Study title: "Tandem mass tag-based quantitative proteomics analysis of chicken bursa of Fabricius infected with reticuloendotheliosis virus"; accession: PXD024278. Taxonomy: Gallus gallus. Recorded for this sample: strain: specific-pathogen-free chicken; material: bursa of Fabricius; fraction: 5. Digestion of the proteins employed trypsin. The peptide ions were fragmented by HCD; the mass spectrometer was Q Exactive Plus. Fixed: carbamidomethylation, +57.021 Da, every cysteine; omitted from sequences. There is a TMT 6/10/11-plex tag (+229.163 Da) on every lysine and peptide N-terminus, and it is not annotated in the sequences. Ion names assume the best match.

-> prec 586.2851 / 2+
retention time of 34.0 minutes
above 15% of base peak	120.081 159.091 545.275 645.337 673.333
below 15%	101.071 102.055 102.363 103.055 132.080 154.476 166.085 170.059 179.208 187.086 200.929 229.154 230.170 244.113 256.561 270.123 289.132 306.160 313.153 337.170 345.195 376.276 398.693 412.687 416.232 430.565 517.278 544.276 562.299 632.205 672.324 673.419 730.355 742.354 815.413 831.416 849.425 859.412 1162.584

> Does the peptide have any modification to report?
No modification to report.

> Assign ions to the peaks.
y1 +F (166.085) | y2 +F (313.153) | b1 +D (345.195) | b2 +A (416.232) | b3 +E (545.275) | b4 +Q (673.333) | b5 +W (859.412) | a3 (517.278) | a4 (645.337) | a5 (831.416) | immonium Q (101.071) | immonium E (102.055) | immonium F (120.081) | immonium W (159.091) | cleaved tag (230.170)

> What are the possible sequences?
DAEQWFF
Match probability: 98%

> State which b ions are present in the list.
b1, b2, b3, b4 and b5.